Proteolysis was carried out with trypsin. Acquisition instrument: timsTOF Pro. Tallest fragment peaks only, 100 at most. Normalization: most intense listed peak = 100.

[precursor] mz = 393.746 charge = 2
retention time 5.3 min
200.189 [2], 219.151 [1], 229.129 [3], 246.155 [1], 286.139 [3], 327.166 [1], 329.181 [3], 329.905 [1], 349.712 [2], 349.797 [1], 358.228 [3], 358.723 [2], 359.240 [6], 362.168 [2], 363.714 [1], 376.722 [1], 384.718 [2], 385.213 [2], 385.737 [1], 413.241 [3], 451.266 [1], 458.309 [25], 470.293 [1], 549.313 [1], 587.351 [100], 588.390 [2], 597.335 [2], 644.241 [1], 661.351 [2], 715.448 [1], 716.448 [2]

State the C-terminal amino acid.
Arginine (R).

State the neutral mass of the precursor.
The expression (m/z − 1.00728) × 2 evaluates to 785.477 Da.

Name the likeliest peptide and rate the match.
AKEVLAR
ID confidence: confident

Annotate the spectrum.
y2-17 229.129 | y2 246.155 | b3 329.181 | y6-17(2+) 349.712 | y6(2+) 358.228 | y3 359.240 | internal EVLA 413.241 | y4 458.309 | y5 587.351 | y6 715.448

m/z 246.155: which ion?
m/z 246.155: y2, the last 2 residues (AR), charge 1+.

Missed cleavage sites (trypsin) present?
1, located after K2.

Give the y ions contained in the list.
y2, y3, y4, y5 and y6.

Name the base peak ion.
Ion y5 is the peak at m/z 587.351: the last 5 residues (EVLAR), charge 1+.